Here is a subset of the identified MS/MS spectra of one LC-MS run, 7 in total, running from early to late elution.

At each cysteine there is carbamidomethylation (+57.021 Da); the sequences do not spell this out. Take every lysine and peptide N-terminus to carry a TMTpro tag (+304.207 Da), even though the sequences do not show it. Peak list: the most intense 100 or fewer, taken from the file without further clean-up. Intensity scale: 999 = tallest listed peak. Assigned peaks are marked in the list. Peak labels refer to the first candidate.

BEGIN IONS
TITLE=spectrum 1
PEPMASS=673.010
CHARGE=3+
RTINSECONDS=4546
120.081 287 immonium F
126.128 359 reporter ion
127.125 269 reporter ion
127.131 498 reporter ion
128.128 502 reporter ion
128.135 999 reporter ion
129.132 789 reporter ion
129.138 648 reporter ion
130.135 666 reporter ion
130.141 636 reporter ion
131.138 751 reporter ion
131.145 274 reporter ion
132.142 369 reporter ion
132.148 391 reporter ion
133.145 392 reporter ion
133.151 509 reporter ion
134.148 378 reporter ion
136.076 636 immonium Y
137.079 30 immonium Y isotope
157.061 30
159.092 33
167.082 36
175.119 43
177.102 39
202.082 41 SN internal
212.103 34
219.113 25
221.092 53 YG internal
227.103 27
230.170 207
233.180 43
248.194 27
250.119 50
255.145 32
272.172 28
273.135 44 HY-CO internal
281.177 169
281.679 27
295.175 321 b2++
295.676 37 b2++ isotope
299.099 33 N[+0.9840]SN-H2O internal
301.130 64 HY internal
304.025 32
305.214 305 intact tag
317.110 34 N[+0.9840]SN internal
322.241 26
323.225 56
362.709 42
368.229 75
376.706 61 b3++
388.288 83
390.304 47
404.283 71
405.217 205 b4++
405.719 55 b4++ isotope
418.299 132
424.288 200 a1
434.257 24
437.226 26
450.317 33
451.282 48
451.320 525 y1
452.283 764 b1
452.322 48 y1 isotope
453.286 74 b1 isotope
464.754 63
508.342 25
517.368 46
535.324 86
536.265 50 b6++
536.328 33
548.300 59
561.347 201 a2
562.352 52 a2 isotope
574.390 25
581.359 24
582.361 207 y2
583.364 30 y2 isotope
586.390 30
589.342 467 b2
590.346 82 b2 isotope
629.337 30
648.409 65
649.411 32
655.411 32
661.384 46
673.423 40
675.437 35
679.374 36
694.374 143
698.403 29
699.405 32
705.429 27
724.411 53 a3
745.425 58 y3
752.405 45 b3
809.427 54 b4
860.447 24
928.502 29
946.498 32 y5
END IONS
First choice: FHYGFN[+0.9840]SNYMK (confidence 99%)
Backbone bonds with an ion: 8 of 10

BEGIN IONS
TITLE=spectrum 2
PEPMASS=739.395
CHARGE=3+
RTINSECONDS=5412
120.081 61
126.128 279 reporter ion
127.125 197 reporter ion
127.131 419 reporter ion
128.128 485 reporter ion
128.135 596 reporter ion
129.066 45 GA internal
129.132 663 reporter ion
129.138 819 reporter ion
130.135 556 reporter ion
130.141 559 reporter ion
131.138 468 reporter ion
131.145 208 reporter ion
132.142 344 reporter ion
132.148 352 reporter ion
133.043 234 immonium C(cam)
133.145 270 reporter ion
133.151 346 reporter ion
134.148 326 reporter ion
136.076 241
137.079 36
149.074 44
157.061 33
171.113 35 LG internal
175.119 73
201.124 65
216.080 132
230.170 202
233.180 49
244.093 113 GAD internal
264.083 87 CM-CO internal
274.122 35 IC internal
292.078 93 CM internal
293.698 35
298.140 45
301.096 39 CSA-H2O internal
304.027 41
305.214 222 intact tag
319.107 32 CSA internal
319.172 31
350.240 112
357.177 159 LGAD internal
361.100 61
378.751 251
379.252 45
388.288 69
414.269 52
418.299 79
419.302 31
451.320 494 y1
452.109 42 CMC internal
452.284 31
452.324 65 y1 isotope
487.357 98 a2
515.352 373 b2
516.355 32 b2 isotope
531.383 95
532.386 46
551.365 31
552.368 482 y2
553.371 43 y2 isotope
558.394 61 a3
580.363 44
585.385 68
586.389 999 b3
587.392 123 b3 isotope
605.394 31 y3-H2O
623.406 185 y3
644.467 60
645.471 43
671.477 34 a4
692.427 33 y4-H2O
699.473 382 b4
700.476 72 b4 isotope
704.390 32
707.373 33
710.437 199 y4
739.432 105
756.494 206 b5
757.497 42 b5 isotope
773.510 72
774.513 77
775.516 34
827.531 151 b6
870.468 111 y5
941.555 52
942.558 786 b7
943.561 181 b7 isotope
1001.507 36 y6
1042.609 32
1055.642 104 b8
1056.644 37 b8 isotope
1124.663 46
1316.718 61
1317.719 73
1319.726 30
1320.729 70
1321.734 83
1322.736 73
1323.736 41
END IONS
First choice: PLALGADICMCSATK (confidence 99%)
Backbone bonds with an ion: 13 of 14

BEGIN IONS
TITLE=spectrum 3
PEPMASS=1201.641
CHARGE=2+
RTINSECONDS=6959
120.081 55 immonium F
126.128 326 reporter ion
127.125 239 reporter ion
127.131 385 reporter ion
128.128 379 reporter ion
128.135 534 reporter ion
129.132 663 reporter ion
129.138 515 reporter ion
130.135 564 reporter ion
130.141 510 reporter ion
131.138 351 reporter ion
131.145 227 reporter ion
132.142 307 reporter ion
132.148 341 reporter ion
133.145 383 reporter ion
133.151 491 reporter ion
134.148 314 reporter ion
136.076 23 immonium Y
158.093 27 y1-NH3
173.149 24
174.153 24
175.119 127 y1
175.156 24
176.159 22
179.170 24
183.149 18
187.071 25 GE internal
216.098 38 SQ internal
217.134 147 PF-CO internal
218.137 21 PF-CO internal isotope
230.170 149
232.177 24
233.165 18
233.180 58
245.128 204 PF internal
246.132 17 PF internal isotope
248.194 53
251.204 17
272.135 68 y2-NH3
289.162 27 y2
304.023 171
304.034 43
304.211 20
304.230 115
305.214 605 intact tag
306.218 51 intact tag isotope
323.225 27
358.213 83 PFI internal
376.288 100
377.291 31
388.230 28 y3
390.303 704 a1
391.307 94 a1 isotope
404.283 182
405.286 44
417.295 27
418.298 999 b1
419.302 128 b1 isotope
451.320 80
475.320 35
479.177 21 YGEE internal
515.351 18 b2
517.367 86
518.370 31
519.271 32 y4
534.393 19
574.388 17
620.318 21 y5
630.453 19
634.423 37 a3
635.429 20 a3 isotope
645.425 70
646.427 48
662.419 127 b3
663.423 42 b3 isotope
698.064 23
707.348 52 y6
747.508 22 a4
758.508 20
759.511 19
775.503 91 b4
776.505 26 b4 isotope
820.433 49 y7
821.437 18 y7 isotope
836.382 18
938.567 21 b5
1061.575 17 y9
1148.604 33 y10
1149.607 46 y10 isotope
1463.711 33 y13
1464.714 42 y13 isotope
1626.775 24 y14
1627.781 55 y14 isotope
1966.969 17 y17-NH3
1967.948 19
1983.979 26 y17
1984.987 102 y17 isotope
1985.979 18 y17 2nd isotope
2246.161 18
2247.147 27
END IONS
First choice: LPFIYGEESQIISTMVNR as its M+1 isotope (confidence 98%)
Backbone bonds with an ion: 14 of 17

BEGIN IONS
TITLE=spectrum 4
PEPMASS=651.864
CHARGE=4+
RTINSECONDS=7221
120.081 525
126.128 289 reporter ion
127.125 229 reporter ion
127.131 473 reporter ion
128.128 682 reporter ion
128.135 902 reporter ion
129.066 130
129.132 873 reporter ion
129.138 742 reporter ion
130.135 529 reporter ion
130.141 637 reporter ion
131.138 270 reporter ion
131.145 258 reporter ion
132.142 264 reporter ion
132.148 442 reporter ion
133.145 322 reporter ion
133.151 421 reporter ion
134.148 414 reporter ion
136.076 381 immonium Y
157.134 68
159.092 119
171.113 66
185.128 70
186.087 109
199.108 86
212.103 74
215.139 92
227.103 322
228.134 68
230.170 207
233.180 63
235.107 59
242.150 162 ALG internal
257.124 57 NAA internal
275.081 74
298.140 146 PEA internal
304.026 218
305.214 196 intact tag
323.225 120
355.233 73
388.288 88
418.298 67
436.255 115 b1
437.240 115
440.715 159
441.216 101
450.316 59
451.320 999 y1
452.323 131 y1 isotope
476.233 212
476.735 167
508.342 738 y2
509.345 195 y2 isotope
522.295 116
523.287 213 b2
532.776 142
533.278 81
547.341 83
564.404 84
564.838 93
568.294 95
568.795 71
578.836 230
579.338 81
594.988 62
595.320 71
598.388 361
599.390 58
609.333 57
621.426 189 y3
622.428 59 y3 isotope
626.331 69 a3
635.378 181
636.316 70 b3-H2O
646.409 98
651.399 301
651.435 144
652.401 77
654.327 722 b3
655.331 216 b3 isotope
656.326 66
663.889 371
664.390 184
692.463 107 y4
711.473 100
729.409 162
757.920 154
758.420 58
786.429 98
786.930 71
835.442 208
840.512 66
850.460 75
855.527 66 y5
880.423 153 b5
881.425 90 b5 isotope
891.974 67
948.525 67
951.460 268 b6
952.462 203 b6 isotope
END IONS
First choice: MSMPEALAAATINAAYALGK as its M+2 isotope (confidence 99%)
Backbone bonds with an ion: 10 of 19

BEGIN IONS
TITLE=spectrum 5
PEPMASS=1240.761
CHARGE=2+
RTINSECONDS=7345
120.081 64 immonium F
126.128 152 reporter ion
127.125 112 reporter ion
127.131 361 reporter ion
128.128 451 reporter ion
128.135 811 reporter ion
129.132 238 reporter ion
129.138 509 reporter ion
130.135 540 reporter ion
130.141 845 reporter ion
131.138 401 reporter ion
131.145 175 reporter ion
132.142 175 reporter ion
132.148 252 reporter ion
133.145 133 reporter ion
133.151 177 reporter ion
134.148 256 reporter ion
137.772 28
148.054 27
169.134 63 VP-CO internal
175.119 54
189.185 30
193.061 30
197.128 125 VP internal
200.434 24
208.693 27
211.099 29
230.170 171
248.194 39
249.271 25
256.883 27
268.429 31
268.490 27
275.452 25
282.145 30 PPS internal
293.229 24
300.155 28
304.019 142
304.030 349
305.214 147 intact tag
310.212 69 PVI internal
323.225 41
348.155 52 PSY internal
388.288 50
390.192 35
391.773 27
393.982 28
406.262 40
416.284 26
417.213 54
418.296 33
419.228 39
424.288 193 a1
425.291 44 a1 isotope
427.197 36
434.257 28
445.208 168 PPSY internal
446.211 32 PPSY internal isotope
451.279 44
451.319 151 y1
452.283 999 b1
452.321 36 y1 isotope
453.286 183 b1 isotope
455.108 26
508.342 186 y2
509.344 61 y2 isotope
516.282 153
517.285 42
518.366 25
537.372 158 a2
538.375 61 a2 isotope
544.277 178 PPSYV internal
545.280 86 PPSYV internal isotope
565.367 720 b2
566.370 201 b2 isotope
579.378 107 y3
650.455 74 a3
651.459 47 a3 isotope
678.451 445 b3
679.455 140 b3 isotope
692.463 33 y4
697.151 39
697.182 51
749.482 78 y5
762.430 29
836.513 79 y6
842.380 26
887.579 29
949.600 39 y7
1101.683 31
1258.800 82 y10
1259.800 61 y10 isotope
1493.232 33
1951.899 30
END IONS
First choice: FILPPSYVPVILSGLAGK as its M+1 isotope (confidence 99%)
Backbone bonds with an ion: 11 of 17

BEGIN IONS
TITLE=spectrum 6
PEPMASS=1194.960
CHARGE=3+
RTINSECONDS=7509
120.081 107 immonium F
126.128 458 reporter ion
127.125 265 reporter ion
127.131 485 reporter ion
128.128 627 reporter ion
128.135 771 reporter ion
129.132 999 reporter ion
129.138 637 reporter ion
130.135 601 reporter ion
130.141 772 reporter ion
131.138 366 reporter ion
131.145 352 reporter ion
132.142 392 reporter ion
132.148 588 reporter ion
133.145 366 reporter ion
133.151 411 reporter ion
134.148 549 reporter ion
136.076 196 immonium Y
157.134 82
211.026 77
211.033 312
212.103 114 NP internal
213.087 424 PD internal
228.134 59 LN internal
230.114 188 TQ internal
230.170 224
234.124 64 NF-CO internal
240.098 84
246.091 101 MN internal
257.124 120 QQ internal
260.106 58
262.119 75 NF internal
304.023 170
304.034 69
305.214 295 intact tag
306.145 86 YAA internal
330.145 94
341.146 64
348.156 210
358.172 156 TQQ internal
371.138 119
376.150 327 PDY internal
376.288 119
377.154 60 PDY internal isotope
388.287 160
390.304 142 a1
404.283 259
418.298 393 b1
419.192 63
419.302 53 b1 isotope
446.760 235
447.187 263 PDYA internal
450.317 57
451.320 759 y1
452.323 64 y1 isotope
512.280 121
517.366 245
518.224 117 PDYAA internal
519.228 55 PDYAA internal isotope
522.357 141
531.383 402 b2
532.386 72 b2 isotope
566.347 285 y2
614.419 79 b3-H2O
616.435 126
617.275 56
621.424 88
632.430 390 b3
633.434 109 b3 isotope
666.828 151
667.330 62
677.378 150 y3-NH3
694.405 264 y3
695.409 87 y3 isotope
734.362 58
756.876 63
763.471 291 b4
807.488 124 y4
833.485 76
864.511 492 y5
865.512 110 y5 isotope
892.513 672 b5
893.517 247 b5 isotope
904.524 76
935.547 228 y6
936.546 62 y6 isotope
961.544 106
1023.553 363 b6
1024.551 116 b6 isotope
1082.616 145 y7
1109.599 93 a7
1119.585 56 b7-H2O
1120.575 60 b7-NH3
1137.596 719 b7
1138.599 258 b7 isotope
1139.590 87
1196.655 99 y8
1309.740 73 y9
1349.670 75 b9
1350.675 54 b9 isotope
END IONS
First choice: LLTMEMNPDYAAITQQM[+15.9949]LNFAGLQDK as its M+2 isotope (confidence 90%)
Backbone bonds with an ion: 17 of 25

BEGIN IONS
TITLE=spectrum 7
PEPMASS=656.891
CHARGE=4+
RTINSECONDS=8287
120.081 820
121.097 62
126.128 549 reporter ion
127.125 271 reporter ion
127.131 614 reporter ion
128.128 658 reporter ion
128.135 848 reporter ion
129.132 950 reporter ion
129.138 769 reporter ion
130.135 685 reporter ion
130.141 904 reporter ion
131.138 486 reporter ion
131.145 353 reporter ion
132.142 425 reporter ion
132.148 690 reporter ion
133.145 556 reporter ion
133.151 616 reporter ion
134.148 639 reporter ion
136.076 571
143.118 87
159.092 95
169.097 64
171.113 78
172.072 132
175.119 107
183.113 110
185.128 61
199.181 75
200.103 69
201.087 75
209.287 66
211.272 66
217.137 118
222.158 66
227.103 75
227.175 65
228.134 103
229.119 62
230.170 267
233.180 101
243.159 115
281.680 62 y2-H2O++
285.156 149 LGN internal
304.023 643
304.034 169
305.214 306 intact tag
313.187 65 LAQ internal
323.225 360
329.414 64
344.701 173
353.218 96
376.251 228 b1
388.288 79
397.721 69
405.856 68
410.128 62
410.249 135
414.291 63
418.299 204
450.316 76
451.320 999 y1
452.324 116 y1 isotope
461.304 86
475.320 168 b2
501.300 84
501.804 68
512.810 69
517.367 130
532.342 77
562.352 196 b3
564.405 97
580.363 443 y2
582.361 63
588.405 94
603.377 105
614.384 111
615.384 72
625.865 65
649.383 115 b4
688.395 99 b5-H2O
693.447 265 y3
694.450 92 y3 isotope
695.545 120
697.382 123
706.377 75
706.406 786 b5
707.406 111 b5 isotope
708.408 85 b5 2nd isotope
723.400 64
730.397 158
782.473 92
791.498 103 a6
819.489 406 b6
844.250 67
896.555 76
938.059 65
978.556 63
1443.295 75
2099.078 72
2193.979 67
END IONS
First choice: AVSSGILSALGNLLAQMIEK as its M+1 isotope (confidence 90%)
Backbone bonds with an ion: 9 of 19

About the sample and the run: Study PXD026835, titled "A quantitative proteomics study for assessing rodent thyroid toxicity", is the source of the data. Sampled organism(s): Rattus norvegicus. Tissue lysed in RIPA buffer with inhibitors; SP3 digestion with trypsin; TMTpro 16-plex labelling; two fractions; nano-LC (UltiMate 3000, NanoMate ESI) on Q Exactive HF, top-15 data-dependent acquisition. Experimental condition: strain: Wistar (RjHan:WI), male; material: liver; fraction: 1. The protease used was trypsin. Precursors were fragmented using HCD; instrument: Q Exactive HF.